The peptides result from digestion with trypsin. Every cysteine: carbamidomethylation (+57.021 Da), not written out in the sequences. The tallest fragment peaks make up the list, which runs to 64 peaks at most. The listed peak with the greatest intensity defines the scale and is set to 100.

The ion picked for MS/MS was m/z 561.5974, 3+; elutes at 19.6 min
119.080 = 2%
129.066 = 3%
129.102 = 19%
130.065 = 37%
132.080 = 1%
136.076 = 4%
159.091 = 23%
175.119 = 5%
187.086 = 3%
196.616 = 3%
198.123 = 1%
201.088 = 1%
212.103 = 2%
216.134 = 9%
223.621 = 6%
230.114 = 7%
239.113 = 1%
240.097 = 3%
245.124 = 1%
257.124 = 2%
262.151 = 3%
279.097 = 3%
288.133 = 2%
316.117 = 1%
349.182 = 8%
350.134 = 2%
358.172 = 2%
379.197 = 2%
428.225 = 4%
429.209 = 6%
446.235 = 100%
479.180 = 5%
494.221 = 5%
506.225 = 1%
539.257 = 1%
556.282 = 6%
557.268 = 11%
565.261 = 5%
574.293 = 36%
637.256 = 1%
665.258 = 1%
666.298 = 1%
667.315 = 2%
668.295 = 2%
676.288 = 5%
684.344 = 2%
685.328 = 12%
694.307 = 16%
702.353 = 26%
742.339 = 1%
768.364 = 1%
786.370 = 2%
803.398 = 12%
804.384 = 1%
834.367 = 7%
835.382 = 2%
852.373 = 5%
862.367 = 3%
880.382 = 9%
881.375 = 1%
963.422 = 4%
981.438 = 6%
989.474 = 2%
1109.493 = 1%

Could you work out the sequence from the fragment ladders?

Neutral mass 1681.770 Da (precursor m/z 561.5974, 3+).

The y ladder begins at 19.018 (water plus a proton) and is read from the C-terminus:
y1 175.119: +156.101 = R
y2 262.151: +87.032 = S
y3 349.182: +87.031 = S
y4 446.235: +97.053 = P
y5 574.293: +128.058 = Q
y6 702.353: +128.060 = Q
y7 803.398: +101.045 = T
y8 989.474: +186.076 = W
Interval from the last y ion to the full peptide (MH+): 693.30 = a gap that this step does not resolve

Here is the b series, read from the N-terminus and starting from a proton (1.007):
b2 216.134: +215.127 = a mass that would fit K + S
b3 379.197: +163.063 = Y
b4 494.221: +115.024 = D
b5 565.261: +71.040 = A
b6 694.307: +129.046 = E
b7 880.382: +186.075 = W
b8 981.438: +101.056 = T
b9 1109.493: +128.055 = Q

Sequence with mass gaps: {215.127}YDAEWTQQPSSR.

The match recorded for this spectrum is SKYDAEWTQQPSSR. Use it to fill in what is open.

215.127 = SK (calculated 215.127)
The whole peptide comes to 1681.770 Da, against 1681.770 measured.

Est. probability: 0.98
Fragment assignments: y1 (175.119), y2 (262.151), y3 (349.182), y4 (446.235), y4²⁺ (223.621), y5 (574.293), y6 (702.353), y7 (803.398), y8 (989.474), b2 (216.134), b3 (379.197), b4 (494.221), b5 (565.261), b6 (694.307), b7 (880.382), b8 (981.438), b9 (1109.493), y2-NH3 (245.124), y4-H2O (428.225), y4-NH3 (429.209), y5-H2O (556.282), y5-NH3 (557.268), y6-H2O (684.344), y6-NH3 (685.328), y7-NH3 (786.370), b2-H2O (198.123), b6-H2O (676.288), b7-H2O (862.367), b8-H2O (963.422), internal AE (201.088), internal TQ-H2O (212.103), internal TQ (230.114), internal QQ (257.124), internal YD (279.097), internal WT (288.133), internal YDA (350.134), internal TQQ (358.172), internal YDAE (479.180), immonium Y (136.076), immonium W (159.091)